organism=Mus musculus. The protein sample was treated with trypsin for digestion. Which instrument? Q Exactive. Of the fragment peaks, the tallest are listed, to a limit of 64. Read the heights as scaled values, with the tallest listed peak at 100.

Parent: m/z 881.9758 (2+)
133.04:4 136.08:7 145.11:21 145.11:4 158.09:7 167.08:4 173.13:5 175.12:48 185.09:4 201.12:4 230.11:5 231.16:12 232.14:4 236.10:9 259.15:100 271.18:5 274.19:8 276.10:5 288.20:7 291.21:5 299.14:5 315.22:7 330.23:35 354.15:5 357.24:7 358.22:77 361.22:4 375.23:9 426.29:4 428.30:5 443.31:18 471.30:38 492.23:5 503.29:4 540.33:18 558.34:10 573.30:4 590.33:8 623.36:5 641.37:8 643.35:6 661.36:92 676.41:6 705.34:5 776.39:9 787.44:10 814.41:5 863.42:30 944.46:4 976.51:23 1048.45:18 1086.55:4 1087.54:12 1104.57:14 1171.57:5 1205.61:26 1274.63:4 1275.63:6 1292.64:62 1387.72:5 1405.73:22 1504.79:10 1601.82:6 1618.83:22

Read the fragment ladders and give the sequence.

The precursor ion at m/z 881.9758 carries charge 2+, so its neutral mass is 1761.937 Da.

Series: y; read from: C-terminus; start: water plus a proton (19.018):
y1 175.12: +156.10 = R
y2 288.20: +113.08 = L/I
y3 375.23: +87.03 = S
y4 503.29: +128.06 = Q
y5 590.33: +87.04 = S
y6 661.36: +71.03 = A
y7 776.39: +115.03 = D
y8 863.42: +87.03 = S
y9 976.51: +113.09 = L/I
y10 1104.57: +128.06 = Q
y11 1205.61: +101.04 = T
y12 1292.64: +87.03 = S
y13 1405.73: +113.09 = L/I
y14 1504.79: +99.06 = V
What remains between the final y ion and the whole peptide (MH+)? 258.15 = N with the terminal +144.10

b series from the N-terminal end, starting value H+ (1.007):
b1 259.15: +258.14 = N with the terminal +144.10
b2 358.22: +99.07 = V
b3 471.30: +113.08 = L/I
b4 558.34: +87.04 = S
b6 787.44: +229.10 = a gap, perhaps Q + T

Sequence matched: (itraq4)-NVLSTQLSDASQSLR (theoretical mass 1761.934 Da). The ladders do not distinguish L from I.

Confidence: near certain
Matched peaks:
whole tag	145.11
y_1-NH3	158.09
int. LS-CO	173.13
y_1	175.12
int. LS	201.12
int. TQ	230.11
a_1	231.16
b_1	259.15
y_2-NH3	271.18
y_2	288.20
a_2	330.23
b_2	358.22
y_3	375.23
a_3	443.31
b_3	471.30
y_4	503.29
b_4-H2O	540.33
b_4	558.34
y_5-NH3	573.30
y_5	590.33
b_5-H2O	641.37
y_6-H2O	643.35
y_6	661.36
y_7	776.39
b_6	787.44
y_8	863.42
y_9	976.51
y_10-H2O	1086.55
y_10-NH3	1087.54
y_10	1104.57
y_11	1205.61
y_12-H2O	1274.63
y_12-NH3	1275.63
y_12	1292.64
y_13-H2O	1387.72
y_13	1405.73
y_14	1504.79